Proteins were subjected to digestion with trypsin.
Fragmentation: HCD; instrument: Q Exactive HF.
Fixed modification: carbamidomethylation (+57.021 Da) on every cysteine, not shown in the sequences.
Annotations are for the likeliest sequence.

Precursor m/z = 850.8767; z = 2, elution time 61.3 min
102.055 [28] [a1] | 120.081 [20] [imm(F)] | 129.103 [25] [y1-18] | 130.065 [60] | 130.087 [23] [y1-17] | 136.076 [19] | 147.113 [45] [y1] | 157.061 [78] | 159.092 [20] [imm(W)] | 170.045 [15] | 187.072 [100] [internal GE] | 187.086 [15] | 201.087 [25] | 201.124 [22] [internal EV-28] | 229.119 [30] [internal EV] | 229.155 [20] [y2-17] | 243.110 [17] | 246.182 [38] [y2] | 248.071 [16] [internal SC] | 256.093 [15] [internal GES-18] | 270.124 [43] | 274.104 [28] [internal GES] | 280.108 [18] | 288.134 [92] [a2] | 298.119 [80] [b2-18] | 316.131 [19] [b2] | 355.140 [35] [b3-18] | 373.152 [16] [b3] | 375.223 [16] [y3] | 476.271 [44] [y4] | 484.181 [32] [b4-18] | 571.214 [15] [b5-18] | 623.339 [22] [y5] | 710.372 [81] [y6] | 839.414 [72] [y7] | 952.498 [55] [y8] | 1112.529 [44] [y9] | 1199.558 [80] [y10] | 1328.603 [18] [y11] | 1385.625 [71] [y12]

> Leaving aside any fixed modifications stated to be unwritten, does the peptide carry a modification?
No modifications to list.

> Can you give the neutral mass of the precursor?
Mass (neutral) 1699.739 Da, computed as (m/z − 1.00728) × 2.

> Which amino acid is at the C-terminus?
The residue is lysine (K).

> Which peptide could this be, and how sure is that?
  EWGESCLESFTEVK | 99%

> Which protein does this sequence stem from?
Retinal dehydrogenase 1-like (LOC116289168, A0A6P8HH62, Actinia tenebrosa), residues 464 to 477.